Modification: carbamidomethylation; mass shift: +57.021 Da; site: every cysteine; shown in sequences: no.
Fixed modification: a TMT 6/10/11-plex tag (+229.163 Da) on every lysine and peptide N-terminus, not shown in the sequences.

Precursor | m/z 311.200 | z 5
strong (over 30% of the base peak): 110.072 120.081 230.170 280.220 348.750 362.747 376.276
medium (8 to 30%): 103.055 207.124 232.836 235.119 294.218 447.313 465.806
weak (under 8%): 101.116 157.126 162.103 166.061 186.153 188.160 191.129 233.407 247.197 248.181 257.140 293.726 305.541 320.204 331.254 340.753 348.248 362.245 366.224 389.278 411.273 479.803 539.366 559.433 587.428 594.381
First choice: KHPHFAK
Est. probability: 99%
Monoisotopic mass: 1550.9654 Da
Intensity explained: 70%
Cleavages seen: 6 of 6
Precursor neutral mass: 1550.964 Da
Order not fixed by the main ion series: none
Marked peaks: 120.081 = F immonium, 110.072 = H immonium, 362.747 = b2++, 376.276 = y1+, 230.170 = intact tag, 207.124 = int HP-CO, 294.218 = b1++, 447.313 = y2+, 235.119 = int HP, 587.428 = b1+, 594.381 = y3+, 479.803 = b4++, 320.204 = b4+++, 366.224 = y4++, 559.433 = a1+, 411.273 = b3++

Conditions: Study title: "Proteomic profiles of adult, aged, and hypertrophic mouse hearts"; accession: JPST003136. Organism: Mus musculus. Experimental condition: strain: C57BL/6J; material: heart left ventricle. Protein cleavage by trypsin. Peptides were fragmented with HCD and the spectra were recorded on Q Exactive.